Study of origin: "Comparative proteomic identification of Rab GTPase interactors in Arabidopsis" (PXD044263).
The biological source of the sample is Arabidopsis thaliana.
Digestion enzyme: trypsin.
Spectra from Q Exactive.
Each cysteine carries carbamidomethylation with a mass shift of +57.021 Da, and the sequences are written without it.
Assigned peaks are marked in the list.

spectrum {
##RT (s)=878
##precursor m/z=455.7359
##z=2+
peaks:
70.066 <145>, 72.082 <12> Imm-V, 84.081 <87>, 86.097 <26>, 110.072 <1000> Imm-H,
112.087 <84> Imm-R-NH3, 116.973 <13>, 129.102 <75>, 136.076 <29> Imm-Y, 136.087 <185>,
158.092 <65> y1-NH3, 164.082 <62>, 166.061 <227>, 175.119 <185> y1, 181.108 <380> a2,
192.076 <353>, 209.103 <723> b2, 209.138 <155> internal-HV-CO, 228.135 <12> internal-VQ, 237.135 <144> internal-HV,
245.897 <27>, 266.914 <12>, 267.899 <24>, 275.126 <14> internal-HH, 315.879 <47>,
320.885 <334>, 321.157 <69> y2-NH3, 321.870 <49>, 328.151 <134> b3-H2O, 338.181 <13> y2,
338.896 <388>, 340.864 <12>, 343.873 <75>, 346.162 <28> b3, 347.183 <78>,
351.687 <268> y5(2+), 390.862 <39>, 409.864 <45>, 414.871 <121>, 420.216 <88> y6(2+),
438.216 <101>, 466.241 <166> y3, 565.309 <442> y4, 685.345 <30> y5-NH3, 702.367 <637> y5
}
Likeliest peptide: AHHVQYR 0.99
Mods: none
Theoretical neutral mass: 909.4569 Da
Matched intensity: 65%